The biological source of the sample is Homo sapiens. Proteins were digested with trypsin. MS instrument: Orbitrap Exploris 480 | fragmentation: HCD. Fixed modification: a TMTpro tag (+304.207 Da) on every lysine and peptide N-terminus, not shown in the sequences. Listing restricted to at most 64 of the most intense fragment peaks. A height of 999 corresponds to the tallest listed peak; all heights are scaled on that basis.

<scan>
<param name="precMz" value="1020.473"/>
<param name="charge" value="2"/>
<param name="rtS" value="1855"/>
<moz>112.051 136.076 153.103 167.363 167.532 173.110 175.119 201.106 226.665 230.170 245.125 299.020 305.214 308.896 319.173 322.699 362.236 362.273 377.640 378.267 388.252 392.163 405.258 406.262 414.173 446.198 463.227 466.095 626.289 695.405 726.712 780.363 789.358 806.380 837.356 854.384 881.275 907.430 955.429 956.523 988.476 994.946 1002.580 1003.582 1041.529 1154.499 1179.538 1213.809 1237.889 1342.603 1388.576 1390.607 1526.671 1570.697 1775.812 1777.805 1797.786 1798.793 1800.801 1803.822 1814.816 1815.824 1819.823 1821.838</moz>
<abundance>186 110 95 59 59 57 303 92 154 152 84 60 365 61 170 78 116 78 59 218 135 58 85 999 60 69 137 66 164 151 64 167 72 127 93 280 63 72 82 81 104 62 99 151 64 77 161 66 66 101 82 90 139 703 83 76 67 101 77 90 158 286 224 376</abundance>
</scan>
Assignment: TPM[Oxidation]YGSQTPMYGSGSR (very high)
Modified residues: oxidation on M3 | Calculated monoisotopic mass: 2038.9413 Da | Explained intensity: 44% | Backbone bonds with an ion: 8 of 15 | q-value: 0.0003 | Species: Homo sapiens
Matched peaks: b(1)+ = 406.262 | y(15)-CH4SO+ = 1570.697 | whole tag = 305.214 | y(1)+ = 175.119 | y(8)+ = 854.384 | a(1)+ = 378.267 | y(3)+ = 319.173 | y(6)+ = 626.289 | y(5)+ = 463.227 | immonium Y = 136.076 | prec-CH4SO++ = 988.476 | y(8)-NH3+ = 837.356 | y(13)+ = 1390.607 | y(2)-NH3+ = 245.125 | y(9)+ = 955.429 | y(5)-NH3+ = 446.198 | PMY internal = 392.163